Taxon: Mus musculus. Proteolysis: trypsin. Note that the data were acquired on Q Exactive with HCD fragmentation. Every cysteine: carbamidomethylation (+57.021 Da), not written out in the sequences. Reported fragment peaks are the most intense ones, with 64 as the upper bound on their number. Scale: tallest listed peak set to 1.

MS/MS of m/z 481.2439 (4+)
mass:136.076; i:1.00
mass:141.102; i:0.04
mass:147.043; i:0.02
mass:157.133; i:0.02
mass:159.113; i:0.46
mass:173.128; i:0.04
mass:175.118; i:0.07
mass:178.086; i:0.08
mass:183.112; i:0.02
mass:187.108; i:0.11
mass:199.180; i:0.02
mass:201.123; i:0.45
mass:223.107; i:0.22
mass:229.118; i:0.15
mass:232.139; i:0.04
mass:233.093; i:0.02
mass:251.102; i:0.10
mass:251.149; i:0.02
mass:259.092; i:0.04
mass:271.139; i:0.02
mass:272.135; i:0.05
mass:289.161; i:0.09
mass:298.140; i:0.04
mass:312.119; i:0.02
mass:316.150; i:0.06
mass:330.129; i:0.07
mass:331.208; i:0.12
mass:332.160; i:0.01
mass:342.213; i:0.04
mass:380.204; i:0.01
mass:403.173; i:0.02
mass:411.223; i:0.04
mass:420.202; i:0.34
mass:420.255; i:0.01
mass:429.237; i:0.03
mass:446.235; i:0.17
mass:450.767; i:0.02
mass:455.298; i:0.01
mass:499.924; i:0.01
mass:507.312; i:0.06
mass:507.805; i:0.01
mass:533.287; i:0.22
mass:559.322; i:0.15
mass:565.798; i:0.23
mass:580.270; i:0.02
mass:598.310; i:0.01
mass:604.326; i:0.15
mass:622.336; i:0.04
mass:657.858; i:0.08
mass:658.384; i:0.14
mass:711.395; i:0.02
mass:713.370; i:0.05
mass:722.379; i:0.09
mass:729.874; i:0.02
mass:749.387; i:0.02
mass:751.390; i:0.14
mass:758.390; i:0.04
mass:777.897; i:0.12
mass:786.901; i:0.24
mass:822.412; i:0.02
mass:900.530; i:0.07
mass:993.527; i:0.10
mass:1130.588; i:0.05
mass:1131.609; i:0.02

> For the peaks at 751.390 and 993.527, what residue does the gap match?
The interval measures 242.137 and matches lysine (K) with a diglycine remnant of ubiquitin, residue mass 242.138.

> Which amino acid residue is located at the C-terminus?
Residue: arginine (R).

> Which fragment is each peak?
y1 175.118 | y2 289.161 | y3 420.202 | y4 533.287 | y5 604.326 | y6 751.390 | y7 993.527 | y8 1130.588 | y8²⁺ 565.798 | y9²⁺ 622.336 | y10²⁺ 657.858 | y11²⁺ 722.379 | y12²⁺ 786.901 | b2 251.102 | y2-NH3 272.135 | y3-NH3 403.173 | y11-H2O²⁺ 713.370 | y12-H2O²⁺ 777.897 | b2-H2O 233.093 | b3-H2O 332.160 | a2 223.107 | internal SV-CO 159.113 | internal SV 187.108 | internal VE-CO 201.123 | internal VE 229.118 | internal IH 251.149 | internal EE 259.092 | internal SVE-H2O 298.140 | internal EEA-H2O 312.119 | internal SVE 316.150 | internal EEA 330.129 | internal HK(+114.04) 380.204 | internal HK(+114.04)FA 598.310 | imm(Y) 136.076

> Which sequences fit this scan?
YSVEEAIHK(+114.04)FALMNR (99%)

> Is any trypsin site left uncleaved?
There are none.

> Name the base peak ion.
The peak at m/z 136.076 belongs to imm(Y), i.e. the immonium ion of tyrosine.

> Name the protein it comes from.
Sorting nexin-10 (Snx10, Q9CWT3), residues 140 to 154.